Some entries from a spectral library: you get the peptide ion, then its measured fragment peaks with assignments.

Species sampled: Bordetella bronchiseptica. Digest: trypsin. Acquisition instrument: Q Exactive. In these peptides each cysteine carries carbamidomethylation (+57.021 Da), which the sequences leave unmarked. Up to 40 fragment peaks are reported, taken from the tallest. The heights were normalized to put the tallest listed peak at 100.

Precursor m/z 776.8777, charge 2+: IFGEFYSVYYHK
BEGIN PEAKS
* 101.07/6
* 102.06/8 (Imm-E)
* 110.07/26 (Imm-H)
* 120.08/100 (Imm-F)
* 129.10/14 (y1-H2O)
* 130.09/7 (y1-NH3)
* 136.08/19 (Imm-Y)
* 147.11/10 (y1)
* 156.08/5
* 171.11/5
* 175.12/10
* 183.15/6
* 185.17/5
* 187.07/7 (internal-GE)
* 199.18/6
* 205.10/10 (internal-FG)
* 213.16/6
* 214.16/5
* 219.15/13
* 223.11/8
* 233.17/50 (a2)
* 242.15/5
* 247.14/11
* 261.16/20 (b2)
* 266.16/13 (y2-H2O)
* 283.14/6
* 284.17/23 (y2)
* 301.13/8 (internal-YH)
* 318.18/10 (b3)
* 334.14/18 (internal-FGE)
* 350.17/5 (internal-YSV)
* 447.24/13 (y3)
* 464.19/5 (internal-YYH)
* 558.30/18
* 610.30/11 (y4)
* 709.36/5 (y5)
* 796.40/14 (y6)
* 959.46/9 (y7)
* 1106.53/8 (b9)
* 1292.59/13 (y10)
END PEAKS
Probability: 0.99